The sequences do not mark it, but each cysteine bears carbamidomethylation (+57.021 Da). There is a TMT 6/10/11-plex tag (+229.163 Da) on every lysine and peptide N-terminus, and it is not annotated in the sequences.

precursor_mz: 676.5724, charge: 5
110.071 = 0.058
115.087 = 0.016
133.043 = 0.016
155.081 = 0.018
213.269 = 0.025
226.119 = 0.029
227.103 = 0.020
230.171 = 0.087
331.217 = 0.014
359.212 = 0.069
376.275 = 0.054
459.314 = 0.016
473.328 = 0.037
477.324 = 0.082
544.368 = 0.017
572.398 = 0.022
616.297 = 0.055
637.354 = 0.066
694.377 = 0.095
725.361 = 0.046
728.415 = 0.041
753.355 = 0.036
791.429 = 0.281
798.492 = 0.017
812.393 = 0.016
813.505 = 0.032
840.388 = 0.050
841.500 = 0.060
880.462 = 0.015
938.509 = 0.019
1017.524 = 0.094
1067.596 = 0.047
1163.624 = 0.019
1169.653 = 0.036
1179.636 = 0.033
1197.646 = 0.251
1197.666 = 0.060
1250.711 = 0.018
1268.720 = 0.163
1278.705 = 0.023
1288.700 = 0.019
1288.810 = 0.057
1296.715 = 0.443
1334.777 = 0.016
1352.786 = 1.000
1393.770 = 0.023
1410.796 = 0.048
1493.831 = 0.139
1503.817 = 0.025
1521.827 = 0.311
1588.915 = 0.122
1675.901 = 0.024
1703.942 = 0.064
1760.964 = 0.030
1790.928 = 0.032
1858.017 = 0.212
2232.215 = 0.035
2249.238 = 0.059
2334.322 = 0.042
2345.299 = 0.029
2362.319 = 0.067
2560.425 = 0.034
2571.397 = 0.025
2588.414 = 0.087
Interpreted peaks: 376.28 [y_1]; 477.32 [y_2]; 637.35 [y_3]; 694.38 [y_4]; 791.43 [y_5]; 1017.52 [y_7]; 1588.92 [y_10]; 1703.94 [y_11]; 1760.96 [y_12]; 1858.02 [y_13]; 359.21 [b_1]; 616.30 [b_3]; 753.36 [b_4]; 840.39 [b_5]; 1197.65 [b_6]; 1296.72 [b_7]; 1393.77 [b_8]; 1521.83 [b_9]; 1675.90 [b_11]; 1790.93 [b_12]; 2249.24 [b_14]; 2362.32 [b_15]; 2588.41 [b_17]; 459.31 [y_2-H2O]; 1179.64 [b_6-H2O]; 1278.71 [b_7-H2O]; 1503.82 [b_9-H2O]; 2232.22 [b_14-NH3]; 2345.30 [b_15-NH3]; 2571.40 [b_17-NH3]; 331.22 [a_1]; 725.36 [a_4]; 812.39 [a_5]; 1169.65 [a_6]; 1268.72 [a_7]; 1493.83 [a_9]; 2334.32 [a_15]; 2560.43 [a_17]; 155.08 [int(PG)]; 226.12 [int(PQ)]; 227.10 [int(PE)]; 544.37 [int(SKV)]; 572.40 [int(TKI)]; 728.42 [int(PGN(deam)TK)]; 841.50 [int(PGN(deam)TKI)]; 938.51 [int(PCHSKV)]; 110.07 [immonium H]; 133.04 [immonium C(cam)]; 230.17 [whole tag]
Match: EPCHSKVPQPGN(deam)TKIPEPGCTK
Match confidence: 0.99
Mods: deamidation on N12; Formula: C136[13C]16H248N34[15N]4O43S2; Theoretical neutral mass: 3377.8247 Da; Error: +0.3 ppm; Intensity explained: 72%; Protein's organism: Homo sapiens; Order not fixed by the main ion series: P2-C3, T13-K14, P16-E17

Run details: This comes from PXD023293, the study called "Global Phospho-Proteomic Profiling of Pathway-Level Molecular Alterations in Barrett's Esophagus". The sample was obtained from Homo sapiens. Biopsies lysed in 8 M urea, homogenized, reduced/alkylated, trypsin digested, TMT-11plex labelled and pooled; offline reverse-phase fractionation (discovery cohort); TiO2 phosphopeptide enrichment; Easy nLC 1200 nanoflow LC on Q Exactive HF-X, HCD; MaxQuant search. Experimental condition: material: esophageal biopsy; multiplexed: Barrett's esophagus, paired adjacent normal and non-Barrett's control biopsies. The protease used was trypsin. Instrument for these spectra: Q Exactive HF-X. Fragment m/z values are singly charged equivalents where a charge could be assigned, and as recorded otherwise.